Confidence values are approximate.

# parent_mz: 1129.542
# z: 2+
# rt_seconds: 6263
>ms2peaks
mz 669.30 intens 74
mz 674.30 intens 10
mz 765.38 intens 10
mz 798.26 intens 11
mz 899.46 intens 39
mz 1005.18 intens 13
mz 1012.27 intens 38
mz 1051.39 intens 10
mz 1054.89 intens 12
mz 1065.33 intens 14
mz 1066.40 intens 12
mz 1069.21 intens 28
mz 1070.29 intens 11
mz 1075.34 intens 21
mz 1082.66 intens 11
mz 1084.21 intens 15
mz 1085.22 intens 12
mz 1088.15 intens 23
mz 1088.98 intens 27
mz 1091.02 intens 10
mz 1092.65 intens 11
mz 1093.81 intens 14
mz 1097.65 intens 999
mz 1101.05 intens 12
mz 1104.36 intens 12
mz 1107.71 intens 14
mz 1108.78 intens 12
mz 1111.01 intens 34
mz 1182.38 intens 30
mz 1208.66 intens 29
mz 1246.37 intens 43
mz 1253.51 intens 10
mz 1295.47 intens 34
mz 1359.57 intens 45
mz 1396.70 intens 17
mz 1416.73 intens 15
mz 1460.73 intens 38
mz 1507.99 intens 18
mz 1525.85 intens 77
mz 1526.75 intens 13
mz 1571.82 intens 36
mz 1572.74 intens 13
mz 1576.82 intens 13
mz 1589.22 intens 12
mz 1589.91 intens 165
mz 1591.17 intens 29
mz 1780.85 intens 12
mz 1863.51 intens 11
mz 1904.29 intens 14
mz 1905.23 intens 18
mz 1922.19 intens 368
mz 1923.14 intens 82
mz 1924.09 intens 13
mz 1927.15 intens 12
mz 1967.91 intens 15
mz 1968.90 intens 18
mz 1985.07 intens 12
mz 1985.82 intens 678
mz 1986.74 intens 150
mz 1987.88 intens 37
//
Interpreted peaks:
1589.91 b(11)
669.30 y(6)
1359.57 b(9)
1246.37 b(8)
899.46 y(8)
1012.27 y(9)
1460.73 b(10)
1571.82 b(11)-H2O
Assignment: (+229.16)-TM(+15.99)GFC(+57.02)YQILTEPNADPR
How sure: 99%
Molecular formula: C95[13C]4H153N24[15N]O31S2
Cleavages seen: 4 of 16
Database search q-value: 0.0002
Source protein: Importin-7 (IPO7, O95373)
Position in protein: 411-427
Species: Homo sapiens
Order not shown by the fragments: T1-I8, P12-R17

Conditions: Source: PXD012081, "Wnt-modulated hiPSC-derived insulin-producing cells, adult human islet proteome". Sample source (organism): Homo sapiens. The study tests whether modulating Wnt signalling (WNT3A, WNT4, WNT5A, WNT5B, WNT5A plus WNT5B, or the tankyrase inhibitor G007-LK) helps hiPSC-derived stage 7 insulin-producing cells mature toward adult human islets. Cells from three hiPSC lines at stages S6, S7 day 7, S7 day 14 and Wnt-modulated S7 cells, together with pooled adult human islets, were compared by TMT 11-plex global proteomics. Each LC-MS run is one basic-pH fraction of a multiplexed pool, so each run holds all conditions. Recorded for this sample: run type: fraction series; material: hiPSC-derived pancreatic endocrine cells and adult pancreatic islets (mixed in TMT pool); extract: basic pH reversed-phase peptide fraction. The proteins underwent trypsin digestion. Acquired on Orbitrap Fusion with CID. Fragments were measured at unit resolution, so match them within 0.5 m/z.